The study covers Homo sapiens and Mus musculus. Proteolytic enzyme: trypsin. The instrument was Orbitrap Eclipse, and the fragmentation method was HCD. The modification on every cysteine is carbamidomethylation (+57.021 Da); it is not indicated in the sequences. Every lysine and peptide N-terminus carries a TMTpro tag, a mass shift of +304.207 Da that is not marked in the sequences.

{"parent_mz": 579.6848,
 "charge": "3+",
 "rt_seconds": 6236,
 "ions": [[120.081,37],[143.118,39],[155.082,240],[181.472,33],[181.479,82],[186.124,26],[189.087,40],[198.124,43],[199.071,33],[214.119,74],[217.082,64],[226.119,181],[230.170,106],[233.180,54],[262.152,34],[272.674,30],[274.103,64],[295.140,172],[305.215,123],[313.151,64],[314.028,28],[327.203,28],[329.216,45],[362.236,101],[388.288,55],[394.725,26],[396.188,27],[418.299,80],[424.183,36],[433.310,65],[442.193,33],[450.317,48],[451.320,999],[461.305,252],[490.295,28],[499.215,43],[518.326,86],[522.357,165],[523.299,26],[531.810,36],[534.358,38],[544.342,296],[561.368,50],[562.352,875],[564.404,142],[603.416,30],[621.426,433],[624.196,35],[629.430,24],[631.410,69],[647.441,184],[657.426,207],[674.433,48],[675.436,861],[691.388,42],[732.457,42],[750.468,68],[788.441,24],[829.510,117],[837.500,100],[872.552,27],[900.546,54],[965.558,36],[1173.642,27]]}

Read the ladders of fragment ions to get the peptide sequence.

The precursor at m/z 579.6848, charge 3+, has a neutral mass of 1736.033 Da.

y ladder as read from the C-terminus, with water plus a proton (19.018) as the base:
y1 451.320: +432.302 = K(+304.21)
y2 564.404: +113.084 = L/I
y3 621.426: +57.022 = G
y4 750.468: +129.042 = E
y5 837.500: +87.032 = S
y? 965.558: +128.058 = tentatively Q, or A + G, order unknown
Subtract the last y ion from the whole peptide (MH+): 771.48 = unidentified residues

From the N-terminus, the b series, with one proton (1.007) as its origin:
b1 362.236: +361.229 = G with the terminal +304.21
b2 461.305: +99.069 = V
b3 562.352: +101.047 = T
b4 675.436: +113.084 = L/I
b6 829.510: +154.074 = tentatively G + P, order unknown
b7 900.546: +71.036 = A
b? 1173.642: +273.096 = tentatively C(+57.02) + L/I, or S + W, order unknown
MH+ less water exceeds the last b ion by 545.39, corresponding to tentatively K(+304.21) + L/I, order unknown

Given the precursor mass, the b ion at 675.436 and the y ion at 965.558 break bonds that are 97.05 apart: P
Given the precursor mass, the b ion at 829.510 and the y ion at 965.558 break bonds that are 57.02 apart: G

The match is GVTLPGASEGIK (calculated mass 1736.033 Da). The masses do not tell L from I, so that choice is not read from the ladders.

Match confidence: 0.99
Marked peaks: 451.32 is y1+, 564.40 is y2+, 621.43 is y3+, 750.47 is y4+, 837.50 is y5+, 965.56 is y7+, 531.81 is y8++, 362.24 is b1+, 461.31 is b2+, 562.35 is b3+, 675.44 is b4+, 829.51 is b6+, 900.55 is b7+, 1173.64 is b10+, 603.42 is y3-H2O+, 732.46 is y4-H2O+, 523.30 is y8-NH3++, 544.34 is b3-H2O+, 657.43 is b4-H2O+, 433.31 is a2+, 534.36 is a3+, 647.44 is a4+, 872.55 is a7+, 155.08 is int PG, 189.09 is int SE-CO, 199.07 is int SE-H2O, 217.08 is int SE, 226.12 is int PGA, 274.10 is int SEG, 313.15 is int PGAS, 442.19 is int PGASE, 499.22 is int PGASEG, 305.22 is intact tag